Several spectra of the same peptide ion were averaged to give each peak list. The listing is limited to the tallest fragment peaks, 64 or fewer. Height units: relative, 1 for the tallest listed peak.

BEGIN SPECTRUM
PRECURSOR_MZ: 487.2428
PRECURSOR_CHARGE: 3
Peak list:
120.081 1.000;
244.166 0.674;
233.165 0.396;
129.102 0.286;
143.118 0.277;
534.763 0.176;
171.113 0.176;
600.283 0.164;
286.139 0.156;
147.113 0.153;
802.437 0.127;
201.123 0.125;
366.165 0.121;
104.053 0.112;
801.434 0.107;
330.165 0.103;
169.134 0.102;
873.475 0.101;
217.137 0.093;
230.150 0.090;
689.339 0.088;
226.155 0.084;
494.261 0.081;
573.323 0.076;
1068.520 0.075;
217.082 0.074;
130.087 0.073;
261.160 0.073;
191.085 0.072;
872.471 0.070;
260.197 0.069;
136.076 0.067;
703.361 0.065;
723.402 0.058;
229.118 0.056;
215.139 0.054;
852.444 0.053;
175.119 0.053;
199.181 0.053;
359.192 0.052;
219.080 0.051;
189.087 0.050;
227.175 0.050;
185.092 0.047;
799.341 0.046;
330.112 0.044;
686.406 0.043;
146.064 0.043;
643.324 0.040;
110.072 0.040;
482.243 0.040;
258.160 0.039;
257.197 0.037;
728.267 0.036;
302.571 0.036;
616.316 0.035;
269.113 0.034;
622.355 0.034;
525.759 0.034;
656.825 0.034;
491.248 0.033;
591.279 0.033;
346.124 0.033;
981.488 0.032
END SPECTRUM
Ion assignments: 269.113 -> y2 | 366.165 -> y3 | 494.261 -> y4 | 622.355 -> y5 | 723.402 -> y6 | 852.444 -> y7 | 981.488 -> y8 | 491.248 -> y8(2+) | 1068.520 -> y9 | 534.763 -> y9(2+) | 600.283 -> y10(2+) | 656.825 -> y11(2+) | 261.160 -> b2 | 482.243 -> y8-H2O(2+) | 525.759 -> y9-H2O(2+) | 591.279 -> y10-H2O(2+) | 233.165 -> a2 | 346.124 -> SEE internal | 359.192 -> ETK internal | 104.053 -> immonium M | 120.081 -> immonium F | 136.076 -> immonium Y
Likeliest peptide: FLMSEETKKPSY
ID confidence: 99%
Next best: none close
Modifications: none | Monoisotopic mass: 1458.7065 Da | Bond coverage: 10 of 11

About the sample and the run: organism=Escherichia coli. Spectra were acquired by HCD fragmentation.